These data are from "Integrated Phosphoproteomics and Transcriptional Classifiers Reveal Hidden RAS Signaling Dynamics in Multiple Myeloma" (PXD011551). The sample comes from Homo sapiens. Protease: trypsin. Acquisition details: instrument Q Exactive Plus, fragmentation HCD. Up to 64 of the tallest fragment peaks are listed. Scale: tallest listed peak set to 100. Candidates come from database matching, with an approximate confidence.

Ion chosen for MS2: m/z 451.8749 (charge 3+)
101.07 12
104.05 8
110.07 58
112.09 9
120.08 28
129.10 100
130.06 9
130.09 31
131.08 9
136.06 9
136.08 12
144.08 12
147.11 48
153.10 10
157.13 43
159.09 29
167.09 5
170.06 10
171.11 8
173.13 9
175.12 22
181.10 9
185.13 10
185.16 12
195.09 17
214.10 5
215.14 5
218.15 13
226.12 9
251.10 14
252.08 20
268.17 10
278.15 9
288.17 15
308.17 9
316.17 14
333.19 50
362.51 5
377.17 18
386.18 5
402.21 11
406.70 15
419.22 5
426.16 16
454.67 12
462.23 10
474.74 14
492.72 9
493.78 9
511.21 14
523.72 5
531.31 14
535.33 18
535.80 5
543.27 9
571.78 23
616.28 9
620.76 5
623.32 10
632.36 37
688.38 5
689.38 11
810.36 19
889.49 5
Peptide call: LGHFRS[Phospho]QDWK (high)
Modified residues: phosphorylation on S6
Theoretical neutral mass: 1352.6027 Da
Precursor mass error: +0.1 ppm
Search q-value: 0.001
Species: Homo sapiens
Matched peaks:
m/z 101.07: imm. Q
m/z 110.07: imm. H
m/z 112.09: imm. R-NH3
m/z 120.08: imm. F
m/z 129.10: y1-H2O
m/z 130.09: y1-NH3
m/z 147.11: y1
m/z 153.10: b2-H2O
m/z 159.09: imm. W
m/z 171.11: b2
m/z 308.17: b3
m/z 316.17: y2-NH3
m/z 333.19: y2
m/z 419.22: parent-H3PO4+++
m/z 462.23: b8-H3PO4++
m/z 474.74: y7-H3PO4++
m/z 511.21: b8++
m/z 523.72: y7++
m/z 543.27: y8-H3PO4++
m/z 571.78: y9-H3PO4++
m/z 620.76: y9++